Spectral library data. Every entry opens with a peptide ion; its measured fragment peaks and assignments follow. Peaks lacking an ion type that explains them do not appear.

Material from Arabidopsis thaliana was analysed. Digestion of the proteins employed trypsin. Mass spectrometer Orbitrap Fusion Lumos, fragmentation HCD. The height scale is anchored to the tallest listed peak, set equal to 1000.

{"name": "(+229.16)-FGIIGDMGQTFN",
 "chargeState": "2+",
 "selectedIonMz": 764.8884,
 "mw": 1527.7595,
 "peak_list": [[832.4778,1000,"b(6)"],[547.3451,449,"b(3)"],[120.0809,342,"imm F"],[1020.5389,288,"b(8)"],[660.4291,274,"b(4)"],[963.5183,269,"b(7)"],[221.1286,244,"internal TF-CO"],[1148.5968,175,"b(9)"],[519.3502,127,"a(3)"],[280.1297,126,"y(2)"],[1231.6338,120,"b(10)-H2O"],[133.0609,118,"y(1)"],[269.1249,116,"internal GQT-H2O"],[434.2611,110,"b(2)"],[717.4506,94,"b(5)"],[249.1237,93,"internal TF"],[263.1031,90,"y(2)-NH3"],[230.1705,79,"tag ion"],[1120.6031,74,"a(9)"],[212.1032,70,"internal QT-H2O"],[377.2393,65,"b(1)"],[935.5234,49,"a(7)"],[286.1403,44,"internal IGD"],[186.0875,38,"internal GQ"],[1249.6454,36,"b(10)"],[632.4340,35,"a(4)"],[287.1358,28,"internal GQT"],[1221.6501,27,"a(10)"],[317.1284,26,"internal MGQ"],[304.0967,18,"internal GDM"],[230.1139,16,"internal QT"],[349.2440,16,"a(1)"]]}
Confidence: near certain, 99%